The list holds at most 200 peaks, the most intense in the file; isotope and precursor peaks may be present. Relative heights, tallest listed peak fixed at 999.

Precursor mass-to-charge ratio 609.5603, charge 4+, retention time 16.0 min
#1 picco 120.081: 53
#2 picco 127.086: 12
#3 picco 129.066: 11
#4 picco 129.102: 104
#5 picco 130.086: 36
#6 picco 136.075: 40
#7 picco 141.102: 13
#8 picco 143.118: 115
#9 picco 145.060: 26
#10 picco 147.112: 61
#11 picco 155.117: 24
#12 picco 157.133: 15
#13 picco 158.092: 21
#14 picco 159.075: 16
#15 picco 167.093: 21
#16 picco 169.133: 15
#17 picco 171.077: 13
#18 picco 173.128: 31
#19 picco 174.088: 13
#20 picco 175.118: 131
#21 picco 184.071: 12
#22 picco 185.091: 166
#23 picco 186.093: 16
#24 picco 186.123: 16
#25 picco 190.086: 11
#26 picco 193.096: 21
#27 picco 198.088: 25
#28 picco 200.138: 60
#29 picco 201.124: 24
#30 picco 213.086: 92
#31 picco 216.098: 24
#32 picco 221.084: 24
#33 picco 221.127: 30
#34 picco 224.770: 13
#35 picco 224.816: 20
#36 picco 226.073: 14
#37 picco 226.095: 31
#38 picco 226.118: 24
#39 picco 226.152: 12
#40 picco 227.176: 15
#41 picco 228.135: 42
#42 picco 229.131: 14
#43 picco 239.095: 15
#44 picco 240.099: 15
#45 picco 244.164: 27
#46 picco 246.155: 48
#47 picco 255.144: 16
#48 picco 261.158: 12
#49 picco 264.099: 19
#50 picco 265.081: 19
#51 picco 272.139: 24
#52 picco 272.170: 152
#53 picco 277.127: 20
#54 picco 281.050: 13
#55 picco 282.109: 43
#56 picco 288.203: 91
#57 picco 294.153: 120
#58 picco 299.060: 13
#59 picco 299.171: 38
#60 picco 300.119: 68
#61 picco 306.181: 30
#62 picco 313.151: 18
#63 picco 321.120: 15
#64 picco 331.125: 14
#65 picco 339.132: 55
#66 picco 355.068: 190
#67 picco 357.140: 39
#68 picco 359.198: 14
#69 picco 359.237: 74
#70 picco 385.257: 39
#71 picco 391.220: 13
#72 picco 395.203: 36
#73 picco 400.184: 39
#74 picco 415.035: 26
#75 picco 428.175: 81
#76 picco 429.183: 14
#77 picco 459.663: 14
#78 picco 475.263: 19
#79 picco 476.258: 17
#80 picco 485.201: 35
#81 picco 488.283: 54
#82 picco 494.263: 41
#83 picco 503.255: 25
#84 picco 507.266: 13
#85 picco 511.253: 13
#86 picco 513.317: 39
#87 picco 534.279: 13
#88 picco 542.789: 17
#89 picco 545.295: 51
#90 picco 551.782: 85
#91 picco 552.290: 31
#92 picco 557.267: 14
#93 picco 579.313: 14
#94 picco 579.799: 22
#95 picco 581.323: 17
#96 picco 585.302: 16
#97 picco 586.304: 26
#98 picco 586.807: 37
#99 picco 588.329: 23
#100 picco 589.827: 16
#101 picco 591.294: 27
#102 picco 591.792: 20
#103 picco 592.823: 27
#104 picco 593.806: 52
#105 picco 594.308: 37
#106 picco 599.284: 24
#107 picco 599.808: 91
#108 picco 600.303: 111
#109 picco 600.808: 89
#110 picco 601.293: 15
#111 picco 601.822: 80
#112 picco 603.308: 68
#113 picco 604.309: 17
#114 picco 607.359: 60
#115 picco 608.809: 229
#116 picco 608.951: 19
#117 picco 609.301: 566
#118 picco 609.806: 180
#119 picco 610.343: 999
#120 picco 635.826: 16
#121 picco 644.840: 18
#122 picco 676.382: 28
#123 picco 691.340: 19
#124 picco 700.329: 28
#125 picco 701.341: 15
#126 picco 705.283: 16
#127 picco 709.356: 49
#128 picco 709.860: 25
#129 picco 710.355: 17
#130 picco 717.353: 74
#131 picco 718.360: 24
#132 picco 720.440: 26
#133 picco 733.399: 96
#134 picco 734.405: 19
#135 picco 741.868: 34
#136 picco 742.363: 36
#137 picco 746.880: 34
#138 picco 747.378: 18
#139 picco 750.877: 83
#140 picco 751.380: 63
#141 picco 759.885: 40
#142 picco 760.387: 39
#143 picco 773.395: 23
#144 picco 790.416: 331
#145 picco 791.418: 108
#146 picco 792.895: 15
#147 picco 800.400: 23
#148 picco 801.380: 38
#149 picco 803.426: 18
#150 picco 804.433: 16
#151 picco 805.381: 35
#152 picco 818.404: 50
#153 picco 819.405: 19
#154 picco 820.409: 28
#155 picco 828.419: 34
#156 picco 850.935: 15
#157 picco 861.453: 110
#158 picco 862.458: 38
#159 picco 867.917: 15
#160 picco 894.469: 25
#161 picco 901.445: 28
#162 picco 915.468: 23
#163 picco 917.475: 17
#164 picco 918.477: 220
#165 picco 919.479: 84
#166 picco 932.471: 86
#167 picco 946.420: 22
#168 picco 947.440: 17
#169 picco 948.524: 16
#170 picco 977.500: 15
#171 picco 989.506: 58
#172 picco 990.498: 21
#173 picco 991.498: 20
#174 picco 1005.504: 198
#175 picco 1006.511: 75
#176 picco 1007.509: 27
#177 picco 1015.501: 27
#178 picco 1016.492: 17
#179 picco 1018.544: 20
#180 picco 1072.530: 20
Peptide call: VH[Carbamidomethyl]TVLISTQHDETVTNDEIAR 0.55 / [Carbamidomethyl]-VHTVLISTQHDETVTNDEIAR 0.20
The fragments leave the site open.
Annotation for the leading candidate:
158.092  y1-NH3
175.118  y1
229.131  y2-NH3
246.155  y2
294.153  b2
359.237  y3
395.203  b3
476.258  b4-H2O
488.283  y4
494.263  b4
585.302  y5-H2O
603.308  y5
604.309  y5 M+1
607.359  b5
635.826  b11-H2O(2+)
644.840  b11(2+)
700.329  y12(2+)
709.356  b12(2+)
709.860  b12(2+) M+1
717.353  y6
718.360  y6 M+1
720.440  b6
750.877  b13-H2O(2+)
751.380  b13-H2O(2+) M+1
759.885  b13(2+)
760.387  b13(2+) M+1
800.400  y7-H2O
801.380  y7-NH3
818.404  y7
819.405  y7 M+1
850.935  b15-H2O(2+)
917.475  y8

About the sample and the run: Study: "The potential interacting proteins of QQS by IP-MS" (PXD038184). The material is from Arabidopsis thaliana. The study looks for proteins that interact with QQS during Arabidopsis pollen development. Anther proteins from wild type and from plants overexpressing tagged QQS (35S:QQS-Flag or 35S:QQS-GFP) at flower stages 12-15 were immunoprecipitated with anti-Flag or GFP-Trap beads and analysed by mass spectrometry. The sample: material: anthers; time: flower stage 12-15; extract: immunoprecipitate. Proteins were proteolysed with trypsin. Tandem mass spectra were obtained on LTQ by means of HCD fragmentation.